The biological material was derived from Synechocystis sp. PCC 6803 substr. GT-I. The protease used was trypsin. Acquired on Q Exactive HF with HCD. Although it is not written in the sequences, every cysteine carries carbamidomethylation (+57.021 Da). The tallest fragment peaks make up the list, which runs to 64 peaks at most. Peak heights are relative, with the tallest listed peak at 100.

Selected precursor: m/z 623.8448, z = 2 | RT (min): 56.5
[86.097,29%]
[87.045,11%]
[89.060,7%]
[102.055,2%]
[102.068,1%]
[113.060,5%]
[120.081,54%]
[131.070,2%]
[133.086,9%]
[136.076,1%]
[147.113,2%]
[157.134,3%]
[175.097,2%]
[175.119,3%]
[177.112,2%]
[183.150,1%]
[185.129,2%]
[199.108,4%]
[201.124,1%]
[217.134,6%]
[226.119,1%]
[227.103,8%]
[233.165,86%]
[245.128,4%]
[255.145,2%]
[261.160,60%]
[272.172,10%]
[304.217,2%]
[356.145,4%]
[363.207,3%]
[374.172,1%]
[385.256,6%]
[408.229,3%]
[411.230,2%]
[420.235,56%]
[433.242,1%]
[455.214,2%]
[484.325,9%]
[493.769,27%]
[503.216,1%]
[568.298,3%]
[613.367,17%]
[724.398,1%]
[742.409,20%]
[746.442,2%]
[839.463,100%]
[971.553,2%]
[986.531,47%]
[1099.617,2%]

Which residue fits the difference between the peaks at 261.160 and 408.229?
The residue matching the gap of 147.069 is phenylalanine (F), residue mass 147.068.

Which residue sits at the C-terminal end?
Arginine, R.

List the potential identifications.
FIFPEEVLPR (prob. 99%)

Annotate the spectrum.
175.119 = y1, 272.172 = y2, 385.256 = y3, 484.325 = y4, 613.367 = y5, 742.409 = y6, 839.463 = y7, 420.235 = y7²⁺, 986.531 = y8, 493.769 = y8²⁺, 1099.617 = y9, 261.160 = b2, 408.229 = b3, 255.145 = y2-NH3, 724.398 = y6-H2O, 411.230 = y7-H2O²⁺, 233.165 = a2, 199.108 = internal PE-CO, 217.134 = internal FP-CO, 227.103 = internal PE, 245.128 = internal FP, 356.145 = internal PEE, 374.172 = internal FPE, 455.214 = internal PEEV, 503.216 = internal FPEE, 568.298 = internal PEEVL, 86.097 = L/I immonium, 102.055 = E immonium, 120.081 = F immonium

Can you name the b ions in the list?
b2 and b3.